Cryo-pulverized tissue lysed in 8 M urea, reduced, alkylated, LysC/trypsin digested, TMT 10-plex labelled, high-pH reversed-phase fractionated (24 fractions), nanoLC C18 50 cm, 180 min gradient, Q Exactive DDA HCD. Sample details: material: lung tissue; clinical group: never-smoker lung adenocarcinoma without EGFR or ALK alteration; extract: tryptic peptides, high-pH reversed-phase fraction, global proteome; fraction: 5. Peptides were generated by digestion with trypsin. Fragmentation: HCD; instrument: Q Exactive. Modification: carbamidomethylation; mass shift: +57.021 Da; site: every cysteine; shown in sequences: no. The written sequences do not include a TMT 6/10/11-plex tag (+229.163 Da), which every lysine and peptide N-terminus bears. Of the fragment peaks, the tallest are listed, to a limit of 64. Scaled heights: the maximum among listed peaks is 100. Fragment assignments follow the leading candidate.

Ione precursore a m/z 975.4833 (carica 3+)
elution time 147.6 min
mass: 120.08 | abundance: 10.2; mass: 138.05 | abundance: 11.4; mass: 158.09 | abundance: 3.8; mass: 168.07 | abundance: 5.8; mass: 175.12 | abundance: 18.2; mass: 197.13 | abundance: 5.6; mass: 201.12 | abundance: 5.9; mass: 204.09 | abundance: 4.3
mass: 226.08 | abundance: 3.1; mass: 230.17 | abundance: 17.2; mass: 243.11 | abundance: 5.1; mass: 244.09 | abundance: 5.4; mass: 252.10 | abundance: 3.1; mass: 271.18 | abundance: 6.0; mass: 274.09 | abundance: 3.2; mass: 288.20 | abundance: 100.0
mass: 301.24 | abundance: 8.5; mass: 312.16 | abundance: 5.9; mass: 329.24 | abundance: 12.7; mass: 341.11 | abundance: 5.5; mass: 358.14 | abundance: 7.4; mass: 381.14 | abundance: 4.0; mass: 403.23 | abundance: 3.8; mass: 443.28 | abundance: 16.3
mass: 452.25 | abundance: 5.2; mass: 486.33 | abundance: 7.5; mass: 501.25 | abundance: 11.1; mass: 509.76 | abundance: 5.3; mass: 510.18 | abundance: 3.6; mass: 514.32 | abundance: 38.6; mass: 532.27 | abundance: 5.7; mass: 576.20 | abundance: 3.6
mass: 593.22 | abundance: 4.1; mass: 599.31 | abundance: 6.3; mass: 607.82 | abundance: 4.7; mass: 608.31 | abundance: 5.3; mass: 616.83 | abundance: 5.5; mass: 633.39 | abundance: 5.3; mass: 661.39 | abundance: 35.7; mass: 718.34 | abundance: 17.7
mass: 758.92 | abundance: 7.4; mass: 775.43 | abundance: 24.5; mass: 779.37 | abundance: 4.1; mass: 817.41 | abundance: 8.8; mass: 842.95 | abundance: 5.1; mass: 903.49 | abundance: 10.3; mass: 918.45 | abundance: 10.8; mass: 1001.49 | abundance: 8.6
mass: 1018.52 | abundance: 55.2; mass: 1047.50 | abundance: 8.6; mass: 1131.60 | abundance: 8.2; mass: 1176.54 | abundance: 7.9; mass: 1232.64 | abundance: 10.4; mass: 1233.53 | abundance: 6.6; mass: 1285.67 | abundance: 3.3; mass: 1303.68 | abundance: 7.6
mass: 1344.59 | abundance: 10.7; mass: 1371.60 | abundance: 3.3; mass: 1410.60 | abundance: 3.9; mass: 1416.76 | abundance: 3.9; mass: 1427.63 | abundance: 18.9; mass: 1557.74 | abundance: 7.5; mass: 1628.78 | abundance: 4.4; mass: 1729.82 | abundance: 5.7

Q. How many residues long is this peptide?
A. 24 residues.

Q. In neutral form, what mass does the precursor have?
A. First m/z − 1.00728, then × 3: 2923.428 Da.

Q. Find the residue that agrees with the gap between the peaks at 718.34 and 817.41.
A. It works out to 99.07, which fits valine (V) (residue mass 99.07).

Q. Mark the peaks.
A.
120.08	imm(F)
158.09	y1-NH3
175.12	y1
201.12	TV internal
230.17	tag ion
243.11	NQ internal
244.09	QD internal
271.18	y2-NH3
288.20	y2
301.24	a1
329.24	b1
358.14	NQD internal
403.23	y3
443.28	b2
486.33	a3
514.32	b3
532.27	y4
633.39	a4
661.39	b4
718.34	y6
775.43	b5
817.41	y7
903.49	b6
918.45	y8
1001.49	b7-NH3
1018.52	b7
1047.50	y9
1131.60	b8
1176.54	y10
1232.64	b9
1285.67	b10-H2O
1303.68	b10
1344.59	y12-NH3
1416.76	b11
1557.74	y14-CH4SO
1628.78	y15-CH4SO
1729.82	y16-CH4SO

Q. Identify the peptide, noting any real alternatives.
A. VNAFNQDITALM[+15.9949]QGEETVGEEDIR
Match confidence: 90%

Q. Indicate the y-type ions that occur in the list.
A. y1, y2, y3, y4, y6, y7, y8, y9 and y10.

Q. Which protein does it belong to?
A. Interferon-induced GTP-binding protein Mx1 (MX1, P20591), residues 379 to 402.